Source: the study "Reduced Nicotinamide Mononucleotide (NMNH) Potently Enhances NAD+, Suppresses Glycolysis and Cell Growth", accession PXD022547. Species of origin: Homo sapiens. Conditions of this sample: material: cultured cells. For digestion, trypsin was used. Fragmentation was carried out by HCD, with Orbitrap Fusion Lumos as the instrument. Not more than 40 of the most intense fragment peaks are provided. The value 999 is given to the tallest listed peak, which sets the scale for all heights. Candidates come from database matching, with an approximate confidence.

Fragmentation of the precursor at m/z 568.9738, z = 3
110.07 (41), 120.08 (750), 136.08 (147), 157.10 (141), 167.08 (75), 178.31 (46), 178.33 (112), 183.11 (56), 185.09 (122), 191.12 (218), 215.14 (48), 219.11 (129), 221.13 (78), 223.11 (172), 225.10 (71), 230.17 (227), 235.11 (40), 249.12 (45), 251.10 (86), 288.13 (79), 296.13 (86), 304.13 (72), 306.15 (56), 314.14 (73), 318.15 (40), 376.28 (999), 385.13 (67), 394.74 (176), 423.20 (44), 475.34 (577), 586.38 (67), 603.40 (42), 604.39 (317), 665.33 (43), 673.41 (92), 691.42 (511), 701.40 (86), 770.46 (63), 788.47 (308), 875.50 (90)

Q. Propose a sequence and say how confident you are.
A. FASYLTFSPSEVK(+229.16)
Match probability: 99%
Other possibilities: none

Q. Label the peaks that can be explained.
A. y1 at 376.28, imm F at 120.08, y2 at 475.34, y4 at 691.42, y3 at 604.39, y5 at 788.47, tag ion at 230.17, a2 at 191.12, y5²⁺ at 394.74, internal SY-CO at 223.11, imm Y at 136.08, internal SP-CO at 157.10, b2 at 219.11, internal SP at 185.09, y4-H2O at 673.41, y6 at 875.50, internal SY at 251.10, internal PSE-H2O at 296.13, b3-H2O at 288.13, internal TF-CO at 221.13, internal SP-H2O at 167.08, internal PSE at 314.14, y3-H2O at 586.38, y5-H2O at 770.46, b3 at 306.15, internal LT at 215.14, internal TF at 249.12, b6-H2O at 665.33, internal FS at 235.11

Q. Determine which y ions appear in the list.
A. y1, y2, y3, y4, y5 and y6.

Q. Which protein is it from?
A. Delta-1-pyrroline-5-carboxylate synthase (ALDH18A1, P54886), residues 650 to 662.

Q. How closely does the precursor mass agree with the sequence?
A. Calculated m/z 568.9731 implies an error of +1.3 ppm.

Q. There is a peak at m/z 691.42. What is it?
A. Ion y4 is the peak at m/z 691.42: the last 4 residues (SEVK), charge 1+.